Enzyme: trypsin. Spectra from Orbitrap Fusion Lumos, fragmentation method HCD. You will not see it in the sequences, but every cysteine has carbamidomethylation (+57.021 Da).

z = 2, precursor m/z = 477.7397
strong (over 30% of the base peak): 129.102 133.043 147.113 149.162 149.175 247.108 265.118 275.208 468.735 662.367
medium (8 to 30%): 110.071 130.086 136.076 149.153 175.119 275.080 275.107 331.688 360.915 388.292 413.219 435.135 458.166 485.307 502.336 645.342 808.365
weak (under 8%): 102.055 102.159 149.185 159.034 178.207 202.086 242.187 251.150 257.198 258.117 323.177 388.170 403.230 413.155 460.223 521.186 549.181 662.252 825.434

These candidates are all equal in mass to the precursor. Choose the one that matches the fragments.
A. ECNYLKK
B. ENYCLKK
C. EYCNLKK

Answer C: EYCNLKK. Matched b and y ions stand at 6 for A, 6 for B and 9 for C.

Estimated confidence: 99%
Fragment matches:
  468.735 p-18(2+)
  662.367 y5
  129.102 y1-18
  265.118 a2
  133.043 Imm-C(cam)
  147.113 y1
  275.208 y2
  435.135 b3-18
  136.076 Imm-Y
  130.086 y1-17
  502.336 y4
  413.219 y6(2+)
  275.080 internal CN
  331.688 y5(2+)
  485.307 y4-17
  388.292 y3
  808.365 b6
  645.342 y5-17
  275.107 b2-18
  102.055 a1
  825.434 y6
  323.177 y5-17(2+)
  242.187 internal LK
  549.181 b4-18
  257.198 y2-18